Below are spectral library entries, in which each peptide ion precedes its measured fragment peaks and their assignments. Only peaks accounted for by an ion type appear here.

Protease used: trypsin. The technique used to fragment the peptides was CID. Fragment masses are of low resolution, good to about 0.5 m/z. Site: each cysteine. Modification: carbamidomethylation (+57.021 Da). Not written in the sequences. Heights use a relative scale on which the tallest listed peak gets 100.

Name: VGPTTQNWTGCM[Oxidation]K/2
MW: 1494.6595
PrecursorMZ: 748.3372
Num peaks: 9
454.2 12 y3
511.1 20 y4
512.1 7 y4 M+1
612.0 26 y5
612.9 10 y5 M+1
670.3 100 y11++
698.3 25 b7
699.2 42 y12++
739.0 59 prec-H2O++
Match confidence: firm, 99%

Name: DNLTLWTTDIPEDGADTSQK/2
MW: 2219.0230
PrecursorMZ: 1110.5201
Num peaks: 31
539.1 6 b5-H2O
578.1 3 y5
706.1 4 y7
707.1 2 y7 M+1
725.2 3 b6-H2O
726.1 6 b6-NH3
727.1 3 b6-NH3 M+1
743.1 5 b6
821.1 7 y8
826.1 2 b7-H2O
827.2 5 b7-NH3
844.2 6 b7
1029.2 5 y10-H2O
1043.2 3 b9-NH3
1044.1 2 b9-NH3 M+1
1047.1 100 y10
1048.1 57 y10 M+1
1060.2 9 b9
1145.2 2 a10
1155.2 16 b10-H2O
1156.2 20 b10-NH3
1157.1 11 b10-NH3 M+1
1160.2 12 y11
1161.1 6 y11 M+1
1173.2 28 b10
1174.2 16 b10 M+1
1376.2 8 y13
1377.1 7 y13 M+1
1477.2 16 y14
1478.2 12 y14 M+1
1514.3 2 b13
Match confidence: firm, 99%